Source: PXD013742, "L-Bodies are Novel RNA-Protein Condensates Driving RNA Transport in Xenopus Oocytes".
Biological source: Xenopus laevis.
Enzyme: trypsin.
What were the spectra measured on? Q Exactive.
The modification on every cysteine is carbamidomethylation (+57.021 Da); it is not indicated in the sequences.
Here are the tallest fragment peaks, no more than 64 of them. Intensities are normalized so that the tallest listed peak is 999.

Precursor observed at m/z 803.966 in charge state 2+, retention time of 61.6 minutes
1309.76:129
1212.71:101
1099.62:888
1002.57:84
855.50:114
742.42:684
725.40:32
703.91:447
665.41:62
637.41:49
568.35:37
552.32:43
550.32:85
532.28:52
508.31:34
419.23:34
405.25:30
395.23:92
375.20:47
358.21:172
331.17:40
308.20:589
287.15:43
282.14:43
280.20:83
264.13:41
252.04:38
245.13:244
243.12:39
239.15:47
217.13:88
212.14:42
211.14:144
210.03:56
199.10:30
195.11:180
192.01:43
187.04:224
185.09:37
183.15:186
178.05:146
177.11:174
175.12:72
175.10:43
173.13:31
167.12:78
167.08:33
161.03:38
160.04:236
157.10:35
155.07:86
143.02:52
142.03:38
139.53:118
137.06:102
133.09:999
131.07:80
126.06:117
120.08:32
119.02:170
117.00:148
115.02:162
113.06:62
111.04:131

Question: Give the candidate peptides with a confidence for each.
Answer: ISPPLPFLPLGGGVSR
Est. probability: 99%
Could also be: none in contention

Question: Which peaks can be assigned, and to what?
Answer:
| m/z | ion |
|---|---|
| 175.12 | y1 |
| 532.28 | y6 |
| 742.42 | y8 |
| 855.50 | y9 |
| 1002.57 | y10 |
| 1099.62 | y11 |
| 550.32 | y11++ |
| 1212.71 | y12 |
| 1309.76 | y13 |
| 703.91 | y14++ |
| 395.23 | b4 |
| 508.31 | b5 |
| 725.40 | y8-NH3 |
| 173.13 | a2 |
| 264.13 | int. SPP-H2O |
| 282.14 | int. SPP |
| 308.20 | int. PPL |
| 358.21 | int. LPF |
| 405.25 | int. PPLP |
| 552.32 | int. PPLPF |
| 568.35 | int. PLPFL |
| 665.41 | int. PPLPFL |
| 120.08 | F immonium |